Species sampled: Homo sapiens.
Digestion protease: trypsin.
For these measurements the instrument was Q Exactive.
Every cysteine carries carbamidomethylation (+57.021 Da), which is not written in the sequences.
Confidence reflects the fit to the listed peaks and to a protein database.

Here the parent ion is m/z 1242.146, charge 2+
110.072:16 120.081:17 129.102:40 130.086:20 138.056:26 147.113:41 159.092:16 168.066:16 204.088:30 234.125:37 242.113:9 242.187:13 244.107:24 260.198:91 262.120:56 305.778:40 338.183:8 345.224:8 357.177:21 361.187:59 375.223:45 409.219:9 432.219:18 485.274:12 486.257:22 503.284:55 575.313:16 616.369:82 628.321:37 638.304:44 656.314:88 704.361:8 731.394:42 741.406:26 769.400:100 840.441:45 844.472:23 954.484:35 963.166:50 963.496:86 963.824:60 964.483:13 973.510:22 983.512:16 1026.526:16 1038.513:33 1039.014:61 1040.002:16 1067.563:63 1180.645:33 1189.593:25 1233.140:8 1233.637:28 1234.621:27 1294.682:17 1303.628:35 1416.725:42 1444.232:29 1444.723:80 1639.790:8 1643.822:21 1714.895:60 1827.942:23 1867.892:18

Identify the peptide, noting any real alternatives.
NFVASHIANILNSEELDIQDLK (confidence 0.99)

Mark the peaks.
110.072: H immonium | 120.081: F immonium | 129.102: y1-H2O | 130.086: y1-NH3 | 147.113: y1 | 234.125: a2 | 242.187: y2-H2O | 244.107: b2-H2O | 260.198: y2 | 262.120: b2 | 338.183: internal SHI | 357.177: internal DIQ | 361.187: b3 | 375.223: y3 | 409.219: internal ASHI | 432.219: b4 | 485.274: y4-H2O | 486.257: y4-NH3 | 503.284: y4 | 616.369: y5 | 628.321: a6 | 638.304: b6-H2O | 656.314: b6 | 731.394: y6 | 741.406: a7 | 769.400: b7 | 840.441: b8 | 844.472: y7 | 954.484: b9 | 973.510: y8 | 1026.526: y18++ | 1067.563: b10 | 1180.645: b11 | 1189.593: y10 | 1233.140: precursor-H2O++ | 1233.637: precursor-NH3++ | 1294.682: b12 | 1303.628: y11 | 1416.725: y12 | 1639.790: b15 | 1643.822: y14 | 1714.895: y15 | 1827.942: y16 | 1867.892: b17

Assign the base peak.
The ion b7 gives the peak at m/z 769.400; it corresponds to the first 7 residues (NFVASHI), charge 1+.